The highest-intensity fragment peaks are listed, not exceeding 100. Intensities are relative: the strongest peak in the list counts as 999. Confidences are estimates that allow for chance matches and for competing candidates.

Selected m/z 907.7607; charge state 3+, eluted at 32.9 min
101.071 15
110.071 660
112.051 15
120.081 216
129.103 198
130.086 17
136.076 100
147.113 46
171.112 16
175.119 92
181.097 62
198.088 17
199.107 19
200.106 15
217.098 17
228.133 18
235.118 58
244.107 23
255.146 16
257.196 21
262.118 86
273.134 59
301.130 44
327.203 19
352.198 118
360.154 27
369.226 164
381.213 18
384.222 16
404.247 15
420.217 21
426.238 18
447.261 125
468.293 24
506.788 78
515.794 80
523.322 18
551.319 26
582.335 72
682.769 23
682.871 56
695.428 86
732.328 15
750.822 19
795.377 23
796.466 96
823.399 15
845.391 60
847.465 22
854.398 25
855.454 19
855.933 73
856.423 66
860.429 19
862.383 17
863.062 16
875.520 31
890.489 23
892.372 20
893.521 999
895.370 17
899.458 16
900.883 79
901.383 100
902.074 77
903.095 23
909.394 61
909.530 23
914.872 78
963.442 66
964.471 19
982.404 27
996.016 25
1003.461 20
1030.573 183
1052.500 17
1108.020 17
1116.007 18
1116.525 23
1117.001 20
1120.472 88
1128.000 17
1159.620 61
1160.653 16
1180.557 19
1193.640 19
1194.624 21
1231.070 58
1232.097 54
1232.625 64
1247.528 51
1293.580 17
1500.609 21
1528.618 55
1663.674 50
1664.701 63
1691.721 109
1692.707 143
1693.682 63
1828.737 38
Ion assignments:
ion	m/z
imm(Q)	101.071
imm(H)	110.071
imm(F)	120.081
imm(Y)	136.076
int PT-CO	171.112
y(1)	175.119
int PT-H2O	181.097
int PT	199.107
int IN	228.133
int HP	235.118
b(2)-H2O	244.107
y(2)-NH3	255.146
b(2)	262.118
int YH-CO	273.134
int YH	301.130
int INV	327.203
y(3)-NH3	352.198
y(3)	369.226
y(8) 2+	447.261
y(4)	468.293
y(9)-H2O 2+	506.788
y(9) 2+	515.794
y(5)	582.335
b(11)-NH3 2+	682.769
y(6)	695.428
y(7)	796.466
y(8)-H2O	875.520
y(8)	893.521
precursor-NH3 3+	902.074
b(14) 2+	914.872
y(9)	1030.573
y(18) 2+	1116.007
b(9)	1120.472
y(10)	1193.640
b(12)	1528.618
b(13)	1691.721
b(14)	1828.737
Candidate sequences:
- FNTQC[Carbamidomethyl]TRPDC[Carbamidomethyl]TFYHPTINVPPR | 99%
Modified residues: carbamidomethylation on C5 and carbamidomethylation on C10 | Calculated mass: 2720.2588 Da | Share of listed intensity explained: 64% | Organism: Homo sapiens | Measured neutral mass: 2720.260 Da

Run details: Sample origin: Homo sapiens. How were the ions fragmented? By HCD.